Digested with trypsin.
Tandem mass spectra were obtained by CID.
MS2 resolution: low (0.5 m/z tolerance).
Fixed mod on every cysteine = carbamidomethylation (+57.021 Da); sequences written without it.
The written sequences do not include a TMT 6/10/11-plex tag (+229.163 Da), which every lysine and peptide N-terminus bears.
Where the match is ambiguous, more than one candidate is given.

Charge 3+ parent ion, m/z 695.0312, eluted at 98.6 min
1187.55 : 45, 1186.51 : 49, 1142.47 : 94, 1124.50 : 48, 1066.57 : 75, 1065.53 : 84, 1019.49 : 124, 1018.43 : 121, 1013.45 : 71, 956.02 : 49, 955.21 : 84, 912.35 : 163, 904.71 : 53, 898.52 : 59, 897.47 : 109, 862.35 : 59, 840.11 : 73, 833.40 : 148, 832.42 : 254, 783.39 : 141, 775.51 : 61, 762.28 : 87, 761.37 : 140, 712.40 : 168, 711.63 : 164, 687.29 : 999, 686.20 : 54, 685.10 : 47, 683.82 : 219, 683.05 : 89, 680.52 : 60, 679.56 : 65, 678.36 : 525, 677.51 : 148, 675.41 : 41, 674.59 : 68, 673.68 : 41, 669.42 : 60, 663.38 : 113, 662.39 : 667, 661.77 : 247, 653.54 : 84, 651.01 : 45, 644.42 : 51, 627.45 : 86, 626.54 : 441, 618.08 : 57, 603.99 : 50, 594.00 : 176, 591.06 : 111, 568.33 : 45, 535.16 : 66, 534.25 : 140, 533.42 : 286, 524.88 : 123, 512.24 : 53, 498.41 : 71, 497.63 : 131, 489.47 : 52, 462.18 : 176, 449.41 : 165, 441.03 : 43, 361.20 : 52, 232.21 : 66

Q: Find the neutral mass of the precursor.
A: A neutral mass of 2082.072 Da follows from (m/z − 1.00728) × 3.

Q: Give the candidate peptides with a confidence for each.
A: APVATNNPAWAVQEETR 99%

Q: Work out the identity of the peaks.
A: 449.41 [b_7++], 497.63 [b_8++], 533.42 [b_9++], 568.33 [b_4], 594.00 [y_10++], 626.54 [b_10++], 644.42 [y_5-H2O], 651.01 [y_11++], 661.77 [b_11++], 662.39 [y_5], 663.38 [y_5 iso1], 669.42 [b_5], 711.63 [b_12++], 761.37 [y_6], 762.28 [y_6 iso1], 775.51 [b_13++], 783.39 [b_6], 832.42 [y_7], 833.40 [y_7 iso1], 840.11 [b_14++], 897.47 [b_7], 898.52 [b_7 iso1], 904.71 [b_15++], 955.21 [b_16++], 1018.43 [y_8], 1065.53 [b_9], 1186.51 [y_10], 1187.55 [y_10 iso1]

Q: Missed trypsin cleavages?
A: No missed cleavages.

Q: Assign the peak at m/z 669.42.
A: m/z 669.42 corresponds to b_5, i.e. the first 5 residues (APVAT), charge 1+.